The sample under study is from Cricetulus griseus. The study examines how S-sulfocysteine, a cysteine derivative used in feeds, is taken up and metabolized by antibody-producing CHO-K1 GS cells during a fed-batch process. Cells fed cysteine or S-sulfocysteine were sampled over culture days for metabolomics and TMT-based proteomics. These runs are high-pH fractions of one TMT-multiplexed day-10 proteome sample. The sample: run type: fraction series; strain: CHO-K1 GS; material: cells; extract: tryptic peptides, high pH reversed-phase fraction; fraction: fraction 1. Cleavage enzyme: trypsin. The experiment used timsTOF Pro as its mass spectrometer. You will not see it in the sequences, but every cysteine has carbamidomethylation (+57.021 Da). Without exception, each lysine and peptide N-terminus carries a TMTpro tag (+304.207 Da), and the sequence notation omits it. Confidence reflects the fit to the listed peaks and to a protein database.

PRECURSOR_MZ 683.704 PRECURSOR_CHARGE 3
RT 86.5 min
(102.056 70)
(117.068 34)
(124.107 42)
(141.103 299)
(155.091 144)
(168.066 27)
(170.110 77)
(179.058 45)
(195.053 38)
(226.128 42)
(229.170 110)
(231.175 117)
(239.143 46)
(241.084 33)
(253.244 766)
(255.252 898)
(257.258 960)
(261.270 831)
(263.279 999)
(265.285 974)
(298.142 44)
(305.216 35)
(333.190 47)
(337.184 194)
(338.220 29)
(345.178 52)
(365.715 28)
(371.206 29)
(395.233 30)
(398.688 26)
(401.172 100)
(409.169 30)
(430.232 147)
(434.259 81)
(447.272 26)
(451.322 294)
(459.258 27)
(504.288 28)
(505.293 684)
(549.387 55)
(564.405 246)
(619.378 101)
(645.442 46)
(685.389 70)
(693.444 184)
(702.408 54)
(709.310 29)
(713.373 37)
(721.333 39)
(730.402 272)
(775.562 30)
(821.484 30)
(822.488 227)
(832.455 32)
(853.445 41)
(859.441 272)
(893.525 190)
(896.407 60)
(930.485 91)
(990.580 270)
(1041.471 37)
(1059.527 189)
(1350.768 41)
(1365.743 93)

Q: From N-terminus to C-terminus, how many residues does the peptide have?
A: Residue count: 13.

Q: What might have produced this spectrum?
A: EAPQEAEPAEELK (confidence 99%)

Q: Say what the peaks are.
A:
102.056,immonium E
298.142,internal AEP
305.216,tag ion
338.220,y3-H2O++
434.259,b1
447.272,y5++
451.322,y1
505.293,b2
564.405,y2
693.444,y3
702.408,a4
713.373,b4-NH3
730.402,b4
822.488,y4
859.441,b5
893.525,y5
930.485,b6
990.580,y6
1059.527,b7

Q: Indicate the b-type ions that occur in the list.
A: b1, b2, b4, b5, b6 and b7.